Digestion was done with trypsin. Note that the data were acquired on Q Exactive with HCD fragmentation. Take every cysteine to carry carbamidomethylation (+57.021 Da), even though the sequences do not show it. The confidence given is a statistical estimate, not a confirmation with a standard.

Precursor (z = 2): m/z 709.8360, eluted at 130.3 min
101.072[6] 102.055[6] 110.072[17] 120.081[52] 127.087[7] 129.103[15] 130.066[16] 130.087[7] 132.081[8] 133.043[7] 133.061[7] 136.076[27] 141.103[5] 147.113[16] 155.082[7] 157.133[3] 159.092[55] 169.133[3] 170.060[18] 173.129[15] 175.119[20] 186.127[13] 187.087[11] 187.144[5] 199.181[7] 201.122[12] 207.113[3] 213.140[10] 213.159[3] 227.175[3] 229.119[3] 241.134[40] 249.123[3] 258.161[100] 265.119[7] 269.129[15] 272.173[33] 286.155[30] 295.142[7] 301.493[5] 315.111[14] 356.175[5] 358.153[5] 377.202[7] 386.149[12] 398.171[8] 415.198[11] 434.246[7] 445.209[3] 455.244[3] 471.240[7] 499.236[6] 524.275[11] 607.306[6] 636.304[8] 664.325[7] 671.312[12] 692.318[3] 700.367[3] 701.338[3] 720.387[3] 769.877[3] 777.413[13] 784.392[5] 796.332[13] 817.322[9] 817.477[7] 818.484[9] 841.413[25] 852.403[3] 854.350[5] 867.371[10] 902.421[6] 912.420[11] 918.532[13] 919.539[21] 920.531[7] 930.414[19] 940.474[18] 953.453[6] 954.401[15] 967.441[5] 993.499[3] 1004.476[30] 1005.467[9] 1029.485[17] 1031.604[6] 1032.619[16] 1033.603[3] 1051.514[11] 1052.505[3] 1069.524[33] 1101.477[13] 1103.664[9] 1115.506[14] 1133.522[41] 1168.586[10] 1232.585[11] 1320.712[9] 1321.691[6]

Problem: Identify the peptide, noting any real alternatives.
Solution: WVEYGLM[Oxidation]FTEK
Confidence: very strong
Not ruled out: none in contention

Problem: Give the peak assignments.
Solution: 147.113 -> y1 +K | 377.202 -> y3 +TE | 524.275 -> y4 +F | 671.312 -> y5 +M[Oxidation] | 784.392 -> y6 +L | 841.413 -> y7 +G | 1004.476 -> y8 +Y | 1133.522 -> y9 +E | 1232.585 -> y10 +V | 286.155 -> b2 +WV | 415.198 -> b3 +E | 129.103 -> y1-H2O | 130.087 -> y1-NH3 | 607.306 -> y5-CH4SO | 777.413 -> y7-CH4SO | 940.474 -> y8-CH4SO | 1069.524 -> y9-CH4SO | 1115.506 -> y9-H2O | 1168.586 -> y10-CH4SO | 258.161 -> a2 | 102.055 -> imm E | 120.081 -> imm F | 136.076 -> imm Y | 159.092 -> imm W
Probable co-eluting peptide: FAHVCDSLVFSACSDGMVK/3 at m/z 710.65, with 356.175 -> b3 | 434.246 -> y4 | 455.244 -> b4 | 636.304 -> y6 | 796.332 -> y7 | 867.371 -> y8 | 930.414 -> b8 | 954.401 -> y9 | 1029.485 -> b9 | 1101.477 -> y10